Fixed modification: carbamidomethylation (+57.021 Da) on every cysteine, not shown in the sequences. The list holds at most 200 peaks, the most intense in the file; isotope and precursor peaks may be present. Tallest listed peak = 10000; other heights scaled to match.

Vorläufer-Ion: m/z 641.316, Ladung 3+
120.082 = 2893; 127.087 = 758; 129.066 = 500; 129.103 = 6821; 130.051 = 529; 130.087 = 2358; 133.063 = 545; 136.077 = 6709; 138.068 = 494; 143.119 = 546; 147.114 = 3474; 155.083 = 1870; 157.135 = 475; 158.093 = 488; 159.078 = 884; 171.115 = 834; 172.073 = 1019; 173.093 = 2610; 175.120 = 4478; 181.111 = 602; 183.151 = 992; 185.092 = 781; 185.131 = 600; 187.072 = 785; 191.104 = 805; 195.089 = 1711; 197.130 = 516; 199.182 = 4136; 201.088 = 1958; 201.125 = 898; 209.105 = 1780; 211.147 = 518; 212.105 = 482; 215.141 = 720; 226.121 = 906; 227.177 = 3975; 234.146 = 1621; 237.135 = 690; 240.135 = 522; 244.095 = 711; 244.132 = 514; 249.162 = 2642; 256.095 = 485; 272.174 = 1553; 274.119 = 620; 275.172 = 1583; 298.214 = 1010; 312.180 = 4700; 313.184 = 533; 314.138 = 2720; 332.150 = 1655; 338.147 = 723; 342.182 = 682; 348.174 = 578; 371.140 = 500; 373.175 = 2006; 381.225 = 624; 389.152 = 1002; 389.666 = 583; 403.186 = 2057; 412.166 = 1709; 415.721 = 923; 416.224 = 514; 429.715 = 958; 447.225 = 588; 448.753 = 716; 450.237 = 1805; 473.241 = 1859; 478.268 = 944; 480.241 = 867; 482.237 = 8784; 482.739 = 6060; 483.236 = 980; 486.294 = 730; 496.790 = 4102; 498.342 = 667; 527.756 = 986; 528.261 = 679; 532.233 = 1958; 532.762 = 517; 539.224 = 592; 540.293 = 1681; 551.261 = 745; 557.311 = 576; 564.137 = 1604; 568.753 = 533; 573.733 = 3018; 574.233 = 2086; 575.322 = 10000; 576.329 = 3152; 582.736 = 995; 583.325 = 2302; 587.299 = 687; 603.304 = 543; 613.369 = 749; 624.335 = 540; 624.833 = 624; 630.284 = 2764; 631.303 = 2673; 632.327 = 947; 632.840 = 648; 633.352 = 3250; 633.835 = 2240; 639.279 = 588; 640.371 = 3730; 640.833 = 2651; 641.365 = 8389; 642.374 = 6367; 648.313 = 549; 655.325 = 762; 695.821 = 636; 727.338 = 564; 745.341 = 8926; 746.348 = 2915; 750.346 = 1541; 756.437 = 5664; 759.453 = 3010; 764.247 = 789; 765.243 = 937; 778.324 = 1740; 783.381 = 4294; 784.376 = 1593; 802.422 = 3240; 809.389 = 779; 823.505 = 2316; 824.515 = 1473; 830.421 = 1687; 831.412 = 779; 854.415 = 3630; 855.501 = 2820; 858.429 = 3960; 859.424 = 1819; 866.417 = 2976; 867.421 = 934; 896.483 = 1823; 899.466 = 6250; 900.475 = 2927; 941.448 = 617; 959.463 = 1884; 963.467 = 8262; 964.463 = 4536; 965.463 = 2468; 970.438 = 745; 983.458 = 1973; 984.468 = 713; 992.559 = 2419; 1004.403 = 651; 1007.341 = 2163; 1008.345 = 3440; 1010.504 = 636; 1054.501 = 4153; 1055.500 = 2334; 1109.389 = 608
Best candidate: GHHAEVGGITPGSM[Oxidation]PPFSK (0.99)
Molecular formula: C84H128N24O26S
Explained intensity: 39%
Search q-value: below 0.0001
Order not fixed by the main ion series: G1-H2, S13-M14, P16-F17
Fragment matches: y5 575.322; b8 745.341; y9(2+) 482.237; y9 963.467; y1-18 129.103; y9-64 899.466; y9(2+)+i 482.739; y9+i 964.463; b9 858.429; y1 147.114; y5+i 576.329; y8 866.417; y9-64+i 900.475; b8+i 746.348; F immonium 120.082; b3-18 314.138; b6 631.303; y9+2i 965.463; y1-17 130.087; b4 403.186; b8(2+) 373.175; b5 532.233; b10 959.463; y9-64(2+) 450.237; b2 195.089; b3 332.150; y2 234.146; int PGSM[Oxidation] 389.152; y9(2+)+2i 483.236; b9(2+) 429.715; y4 478.268; y8+i 867.421; b10(2+) 480.241; y7 809.389; int HAE 338.147; int PPF 342.182; y5-18 557.311; b8-18 727.338; a6 603.304; y10(2+) 532.762

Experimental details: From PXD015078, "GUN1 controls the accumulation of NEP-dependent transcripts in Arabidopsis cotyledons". Sample organism: Arabidopsis thaliana. The sample: strain: Col-0; genotype: wild type; material: seedlings (cotyledons); treatment: lincomycin; time: 6 days after sowing; extract: soluble protein fraction. For digestion, trypsin was used. Acquired on Q Exactive.